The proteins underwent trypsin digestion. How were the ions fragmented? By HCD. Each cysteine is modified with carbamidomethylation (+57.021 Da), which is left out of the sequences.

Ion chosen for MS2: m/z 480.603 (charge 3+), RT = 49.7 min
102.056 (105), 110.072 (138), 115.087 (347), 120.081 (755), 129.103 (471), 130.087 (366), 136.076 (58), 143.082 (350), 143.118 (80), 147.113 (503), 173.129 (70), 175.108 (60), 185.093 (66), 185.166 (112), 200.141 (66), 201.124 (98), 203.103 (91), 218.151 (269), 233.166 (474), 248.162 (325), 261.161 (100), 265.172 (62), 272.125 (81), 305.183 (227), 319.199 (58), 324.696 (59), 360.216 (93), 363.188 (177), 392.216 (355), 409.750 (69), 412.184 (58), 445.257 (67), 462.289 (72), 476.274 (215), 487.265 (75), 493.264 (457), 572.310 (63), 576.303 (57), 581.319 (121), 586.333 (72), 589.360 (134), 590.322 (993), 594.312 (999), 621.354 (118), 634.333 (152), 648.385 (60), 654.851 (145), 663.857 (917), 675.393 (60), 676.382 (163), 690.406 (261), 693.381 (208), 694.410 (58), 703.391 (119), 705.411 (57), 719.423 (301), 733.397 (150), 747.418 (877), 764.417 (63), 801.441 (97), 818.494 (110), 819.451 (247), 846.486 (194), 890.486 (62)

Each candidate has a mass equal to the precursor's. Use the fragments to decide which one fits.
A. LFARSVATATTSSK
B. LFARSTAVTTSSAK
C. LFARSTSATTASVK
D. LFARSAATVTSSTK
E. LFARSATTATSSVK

Which one? B, LFARSTAVTTSSAK.

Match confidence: 99%
Identified fragments: {"147.11": "y1", "218.15": "y2", "305.18": "y3", "392.22": "y4", "493.26": "y5", "594.31": "y6", "693.38": "y7", "764.42": "y8", "590.32": "y12 2+", "663.86": "y13 2+", "261.16": "b2", "676.38": "b6", "747.42": "b7", "846.49": "b8", "129.10": "y1-H2O", "130.09": "y1-NH3", "200.14": "y2-H2O", "201.12": "y2-NH3", "576.30": "y6-H2O", "581.32": "y12-H2O 2+", "654.85": "y13-H2O 2+", "233.17": "a2", "648.39": "a6", "719.42": "a7", "818.49": "a8", "175.11": "int(TT-CO)", "185.09": "int(TT-H2O)", "203.10": "int(TT)", "120.08": "immonium F"}